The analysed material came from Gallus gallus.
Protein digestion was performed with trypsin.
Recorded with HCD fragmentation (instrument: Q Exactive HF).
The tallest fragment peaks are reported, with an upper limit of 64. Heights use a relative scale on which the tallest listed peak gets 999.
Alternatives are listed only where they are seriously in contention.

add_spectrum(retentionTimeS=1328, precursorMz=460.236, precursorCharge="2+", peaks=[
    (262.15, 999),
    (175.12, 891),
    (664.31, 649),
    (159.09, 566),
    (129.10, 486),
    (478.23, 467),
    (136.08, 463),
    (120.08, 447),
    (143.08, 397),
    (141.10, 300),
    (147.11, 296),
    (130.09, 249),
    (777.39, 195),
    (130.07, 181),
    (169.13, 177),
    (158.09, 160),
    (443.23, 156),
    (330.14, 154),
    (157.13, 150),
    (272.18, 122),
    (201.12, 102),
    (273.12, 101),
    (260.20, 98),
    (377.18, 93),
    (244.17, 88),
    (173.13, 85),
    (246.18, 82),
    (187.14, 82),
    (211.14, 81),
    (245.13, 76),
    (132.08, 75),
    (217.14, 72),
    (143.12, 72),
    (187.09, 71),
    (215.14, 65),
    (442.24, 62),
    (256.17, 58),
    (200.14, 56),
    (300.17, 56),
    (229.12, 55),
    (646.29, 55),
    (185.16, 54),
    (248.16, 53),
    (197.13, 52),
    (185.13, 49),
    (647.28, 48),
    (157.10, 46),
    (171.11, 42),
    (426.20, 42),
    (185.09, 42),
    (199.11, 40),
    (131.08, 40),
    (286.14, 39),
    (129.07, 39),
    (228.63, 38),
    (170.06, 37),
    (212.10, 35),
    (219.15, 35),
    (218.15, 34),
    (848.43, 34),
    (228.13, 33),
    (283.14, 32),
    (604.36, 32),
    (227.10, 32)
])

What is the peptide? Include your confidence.
AALWTDSR, 0.99

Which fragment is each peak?
143.08,b2
157.13,int AL-CO
158.09,y1-NH3
159.09,Imm-W
175.12,y1
185.13,int AL
245.13,y2-NH3
256.17,b3
262.15,y2
272.18,int LW-CO
300.17,int LW
377.18,y3
442.24,b4
478.23,y4
646.29,y5-H2O
647.28,y5-NH3
664.31,y5
777.39,y6
848.43,y7

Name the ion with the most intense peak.
The peak at m/z 262.15 belongs to y2, i.e. the last 2 residues (SR), charge 1+.

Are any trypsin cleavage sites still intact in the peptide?
No site was missed.